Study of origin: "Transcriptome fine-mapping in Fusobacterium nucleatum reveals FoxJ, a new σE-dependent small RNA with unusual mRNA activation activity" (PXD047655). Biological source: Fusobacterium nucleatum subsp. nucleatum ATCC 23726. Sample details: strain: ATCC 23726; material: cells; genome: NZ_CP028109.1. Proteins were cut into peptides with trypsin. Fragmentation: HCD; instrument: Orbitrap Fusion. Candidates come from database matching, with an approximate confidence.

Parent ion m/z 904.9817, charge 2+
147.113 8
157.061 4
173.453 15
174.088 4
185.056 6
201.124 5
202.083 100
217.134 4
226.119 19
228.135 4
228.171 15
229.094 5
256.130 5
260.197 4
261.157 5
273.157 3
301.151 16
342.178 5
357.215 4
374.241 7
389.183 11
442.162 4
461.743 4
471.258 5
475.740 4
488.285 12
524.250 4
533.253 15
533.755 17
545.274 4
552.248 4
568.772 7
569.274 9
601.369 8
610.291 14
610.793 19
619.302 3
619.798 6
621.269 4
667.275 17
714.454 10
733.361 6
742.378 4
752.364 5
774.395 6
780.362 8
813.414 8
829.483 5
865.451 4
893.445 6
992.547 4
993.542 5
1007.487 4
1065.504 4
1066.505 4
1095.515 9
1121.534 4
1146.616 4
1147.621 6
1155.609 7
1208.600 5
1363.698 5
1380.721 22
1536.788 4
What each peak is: b2 (202.083), y11 (1380.721), PQ internal (226.119), PQYYD internal (667.275), b3 (301.151), VK internal (228.171), y4 (488.285), PQY internal (389.183), y6 (714.454), b9 (1095.515), PQYYDL internal (780.362), y1 (147.113), y5 (601.369), y3 (374.241), y9 (1155.609), b2-NH3 (185.056), y11-NH3 (1363.698), LNN internal (342.178), NN internal (229.094), y7 (829.483), b10 (1208.600), y4-NH3 (471.258), y8 isotope (993.542), y8 (992.547), a2 (174.088), PQYY internal (552.248), y3-NH3 (357.215), LN internal (228.135), y2 (260.197), YYD internal (442.162), a3 (273.157)
Peptide: SNVKPQYYDLLNNIK
How sure: confident
Alternatives: none close
PTMs: none | Elemental formula: C82H129N21O25 | Taxon: Fusobacterium nucleatum | Neutral mass: 1807.949 Da | Order taken from the database: S1-N2, P5-Q6
Probably co-isolated: DIIRDEAHDATLNVPFKGDIDLNK, 3+, precursor 903.80. Ions: y2 (261.157), b6 (742.378), b7 (813.414), b9 (1065.504), y10 (1146.616)